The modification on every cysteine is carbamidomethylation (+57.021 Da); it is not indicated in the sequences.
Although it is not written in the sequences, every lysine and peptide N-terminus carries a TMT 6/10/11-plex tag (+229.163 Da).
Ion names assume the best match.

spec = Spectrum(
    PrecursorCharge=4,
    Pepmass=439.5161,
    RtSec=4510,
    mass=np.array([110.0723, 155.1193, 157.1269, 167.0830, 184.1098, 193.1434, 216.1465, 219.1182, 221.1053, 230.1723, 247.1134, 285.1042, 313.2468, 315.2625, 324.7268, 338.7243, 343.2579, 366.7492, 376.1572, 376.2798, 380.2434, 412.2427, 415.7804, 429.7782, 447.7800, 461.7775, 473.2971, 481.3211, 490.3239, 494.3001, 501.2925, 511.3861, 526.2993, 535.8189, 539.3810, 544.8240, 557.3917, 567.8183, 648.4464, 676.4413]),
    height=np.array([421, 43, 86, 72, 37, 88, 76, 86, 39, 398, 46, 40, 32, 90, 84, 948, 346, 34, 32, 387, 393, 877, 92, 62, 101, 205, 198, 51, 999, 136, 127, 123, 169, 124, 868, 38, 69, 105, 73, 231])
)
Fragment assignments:
y1 +K 376.28
y2 +N 490.32
b1 +I 343.26
b3 +PV 539.38
b4 +H 676.44
b4(2+) 338.72
b5(2+) +M(+15.99) 412.24
b6(2+) +V 461.78
b7(2+) +E 526.30
y2-NH3 473.30
b8-H2O(2+) 567.82
a1 315.26
a3 511.39
a4 648.45
int(M(+15.99)V-CO) 219.12
int(M(+15.99)V) 247.11
int(HM(+15.99)) 285.10
int(M(+15.99)VE) 376.16
H immonium 110.07
intact tag 230.17
First choice: IPVHM(+15.99)VETINK
Estimated confidence: 0.99
Other contenders: none
PTMs: oxidation on M5 | Mass error: +10.6 ppm | Matched intensity: 79% | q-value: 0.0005 | Protein: RNA polymerase sigma factor SigA (sigA, B8FTY1) | Taxon: Desulfitobacterium hafniense

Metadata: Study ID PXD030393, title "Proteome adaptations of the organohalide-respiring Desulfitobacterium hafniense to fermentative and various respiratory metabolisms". The analysed material came from Desulfitobacterium hafniense DCB-2. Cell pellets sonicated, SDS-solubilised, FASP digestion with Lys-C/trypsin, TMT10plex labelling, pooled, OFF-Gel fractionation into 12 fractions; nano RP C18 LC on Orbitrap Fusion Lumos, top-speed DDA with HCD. Recorded for this sample: strain: DCB-2; material: cells; extract: OFF-Gel peptide fraction; fraction: 09. Cleaved with trypsin. MS/MS on Orbitrap Fusion Lumos, fragmentation by HCD.